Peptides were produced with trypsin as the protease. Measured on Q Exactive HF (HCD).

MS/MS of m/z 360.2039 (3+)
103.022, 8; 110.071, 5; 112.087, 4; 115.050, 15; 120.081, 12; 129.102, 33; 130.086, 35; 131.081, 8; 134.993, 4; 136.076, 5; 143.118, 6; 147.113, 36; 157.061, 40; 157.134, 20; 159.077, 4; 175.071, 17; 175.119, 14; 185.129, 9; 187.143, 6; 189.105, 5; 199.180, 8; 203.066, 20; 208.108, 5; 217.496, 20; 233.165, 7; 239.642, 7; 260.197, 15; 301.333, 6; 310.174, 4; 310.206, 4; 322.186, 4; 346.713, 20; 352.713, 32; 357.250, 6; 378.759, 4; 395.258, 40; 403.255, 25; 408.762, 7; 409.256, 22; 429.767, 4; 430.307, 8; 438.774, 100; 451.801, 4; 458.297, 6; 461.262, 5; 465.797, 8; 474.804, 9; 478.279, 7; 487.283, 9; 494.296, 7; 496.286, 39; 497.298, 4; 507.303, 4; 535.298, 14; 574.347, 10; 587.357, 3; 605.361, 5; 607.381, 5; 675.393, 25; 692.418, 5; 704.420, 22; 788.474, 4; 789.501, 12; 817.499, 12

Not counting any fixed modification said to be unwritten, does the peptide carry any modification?
No, nothing to report.

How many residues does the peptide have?
Peptide length = 9 residues.

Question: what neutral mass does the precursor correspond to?
Multiplying (m/z − 1.00728) by 3 gives a neutral mass of 1077.590 Da.

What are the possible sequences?
SDALTLRFR
Probability: 0.99
Lower-ranked matches: -

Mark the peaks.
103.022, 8 [none]; 110.071, 5 [none]; 112.087, 4 [R-NH3 immonium]; 115.050, 15 [none]; 120.081, 12 [F immonium]; 129.102, 33 [none]; 130.086, 35 [none]; 131.081, 8 [none]; 134.993, 4 [none]; 136.076, 5 [none]; 143.118, 6 [none]; 147.113, 36 [none]; 157.061, 40 [none]; 157.134, 20 [none]; 159.077, 4 [none]; 175.071, 17 [a(2)]; 175.119, 14 [y(1)]; 185.129, 9 [none]; 187.143, 6 [none]; 189.105, 5 [none]; 199.180, 8 [none]; 203.066, 20 [b(2)]; 208.108, 5 [none]; 217.496, 20 [none]; 233.165, 7 [none]; 239.642, 7 [none]; 260.197, 15 [none]; 301.333, 6 [none]; 310.174, 4 [none]; 310.206, 4 [none]; 322.186, 4 [y(2)]; 346.713, 20 [y(5)^2]; 352.713, 32 [none]; 357.250, 6 [none]; 378.759, 4 [none]; 395.258, 40 [none]; 403.255, 25 [y(6)^2]; 408.762, 7 [none]; 409.256, 22 [none]; 429.767, 4 [y(7)-H2O^2]; 430.307, 8 [none]; 438.774, 100 [y(7)^2]; 451.801, 4 [none]; 458.297, 6 [none]; 461.262, 5 [y(3)-NH3]; 465.797, 8 [none]; 474.804, 9 [none]; 478.279, 7 [none]; 487.283, 9 [y(8)-H2O^2]; 494.296, 7 [none]; 496.286, 39 [y(8)^2]; 497.298, 4 [none]; 507.303, 4 [none]; 535.298, 14 [none]; 574.347, 10 [y(4)-NH3]; 587.357, 3 [none]; 605.361, 5 [none]; 607.381, 5 [none]; 675.393, 25 [y(5)-NH3]; 692.418, 5 [y(5)]; 704.420, 22 [none]; 788.474, 4 [y(6)-NH3]; 789.501, 12 [none]; 817.499, 12 [none]

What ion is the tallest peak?
The identity of the m/z 438.774 peak is y(7)^2: the last 7 residues (ALTLRFR), charge 2+.